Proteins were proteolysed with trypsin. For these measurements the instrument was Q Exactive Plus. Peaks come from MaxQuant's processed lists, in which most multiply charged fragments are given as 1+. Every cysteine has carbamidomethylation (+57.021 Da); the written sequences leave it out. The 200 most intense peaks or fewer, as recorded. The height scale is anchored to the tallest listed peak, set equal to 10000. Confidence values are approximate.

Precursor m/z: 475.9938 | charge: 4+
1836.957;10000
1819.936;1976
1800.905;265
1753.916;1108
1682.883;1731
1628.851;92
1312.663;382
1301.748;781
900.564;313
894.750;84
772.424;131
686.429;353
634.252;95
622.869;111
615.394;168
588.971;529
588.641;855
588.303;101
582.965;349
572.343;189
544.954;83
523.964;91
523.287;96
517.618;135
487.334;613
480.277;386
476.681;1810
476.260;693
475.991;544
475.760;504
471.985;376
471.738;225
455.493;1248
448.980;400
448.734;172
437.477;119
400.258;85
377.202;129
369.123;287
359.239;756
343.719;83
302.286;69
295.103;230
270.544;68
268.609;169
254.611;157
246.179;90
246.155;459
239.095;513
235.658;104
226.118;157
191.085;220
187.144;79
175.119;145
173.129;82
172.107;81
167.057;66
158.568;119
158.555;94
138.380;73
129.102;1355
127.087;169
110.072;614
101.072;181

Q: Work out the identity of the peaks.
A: 175.119 is y1, 246.155 is y2, 359.239 is y3, 487.334 is y4, 615.394 is y5, 686.429 is y6, 343.719 is y6²⁺, 400.258 is y7²⁺, 900.564 is y8, 572.343 is y10²⁺, 622.869 is y11²⁺, 1301.748 is y12, 480.277 is y13³⁺, 523.287 is y14³⁺, 1682.883 is y15, 1753.916 is y16, 235.658 is y4-NH3²⁺, 191.085 is a2, 471.738 is precursor-NH3⁴⁺, 475.991 is precursor⁴⁺, 101.072 is immonium Q, 110.072 is immonium H, 471.985 is precursor-NH3⁴⁺ iso1

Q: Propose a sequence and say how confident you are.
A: M[+15.9949]ADEHGTDKTIAQKLAR
Estimated confidence: 0.99